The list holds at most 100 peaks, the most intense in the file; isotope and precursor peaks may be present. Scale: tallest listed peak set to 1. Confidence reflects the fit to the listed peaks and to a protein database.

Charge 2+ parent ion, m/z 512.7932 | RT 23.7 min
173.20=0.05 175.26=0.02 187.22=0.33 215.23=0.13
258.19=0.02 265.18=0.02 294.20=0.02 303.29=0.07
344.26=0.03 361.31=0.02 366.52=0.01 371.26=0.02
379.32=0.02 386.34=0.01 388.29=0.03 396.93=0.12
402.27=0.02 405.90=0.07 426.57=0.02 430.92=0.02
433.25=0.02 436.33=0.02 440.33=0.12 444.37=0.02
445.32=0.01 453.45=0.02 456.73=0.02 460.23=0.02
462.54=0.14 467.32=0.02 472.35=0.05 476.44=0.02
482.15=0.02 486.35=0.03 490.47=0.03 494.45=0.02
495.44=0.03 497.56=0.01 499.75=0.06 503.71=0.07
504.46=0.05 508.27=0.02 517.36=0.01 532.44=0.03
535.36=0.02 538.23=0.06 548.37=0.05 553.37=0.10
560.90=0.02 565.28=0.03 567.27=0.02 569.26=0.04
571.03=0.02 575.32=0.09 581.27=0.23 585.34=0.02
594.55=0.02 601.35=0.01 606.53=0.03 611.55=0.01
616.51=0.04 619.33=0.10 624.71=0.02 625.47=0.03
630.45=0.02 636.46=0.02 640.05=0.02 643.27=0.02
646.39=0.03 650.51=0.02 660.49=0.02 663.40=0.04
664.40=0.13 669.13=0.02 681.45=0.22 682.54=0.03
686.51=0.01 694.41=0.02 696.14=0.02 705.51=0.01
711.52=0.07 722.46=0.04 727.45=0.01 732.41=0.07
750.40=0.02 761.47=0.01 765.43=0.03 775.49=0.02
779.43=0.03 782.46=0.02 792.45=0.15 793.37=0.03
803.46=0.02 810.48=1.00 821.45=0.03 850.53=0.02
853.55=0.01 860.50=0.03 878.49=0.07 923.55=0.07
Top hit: TLEQIHGVK (prob. 0.99)
PTMs: none
Chemical formula: C45H77N13O14
Theoretical neutral mass: 1023.5713 Da
Precursor mass error: +0.5 ppm
Matched intensity: 56%
Backbone bonds with an ion: 8 of 8
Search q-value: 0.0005
Peak identities:
187.22,a2
215.23,b2
303.29,y3
344.26,b3
396.93,y7-18^2
440.33,y4
462.54,y8^2
472.35,b4
553.37,y5
585.34,b5
663.40,y6-18
664.40,y6-17
681.45,y6
682.54,y6 iso1
694.41,a6
722.46,b6
779.43,b7
792.45,y7-18
810.48,y7
850.53,a8
860.50,b8-18
878.49,b8
923.55,y8

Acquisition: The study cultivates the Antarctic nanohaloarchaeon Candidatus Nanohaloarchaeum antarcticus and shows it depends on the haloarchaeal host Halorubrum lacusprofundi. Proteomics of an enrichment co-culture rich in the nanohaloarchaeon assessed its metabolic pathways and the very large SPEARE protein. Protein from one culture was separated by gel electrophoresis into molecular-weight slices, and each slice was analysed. Experimental condition: run type: fraction series; organism: Candidatus Nanohaloarchaeum antarcticus with Halorubrum lacusprofundi (enrichment co-culture); material: cells (whole cell protein extract); extract: SDS-PAGE gel slice, in-gel trypsin digest; fraction: gel slice below 52 kDa. Cleavage enzyme: trypsin. Run on Orbitrap Fusion Lumos. Fragment m/z values are accurate only to about 0.5.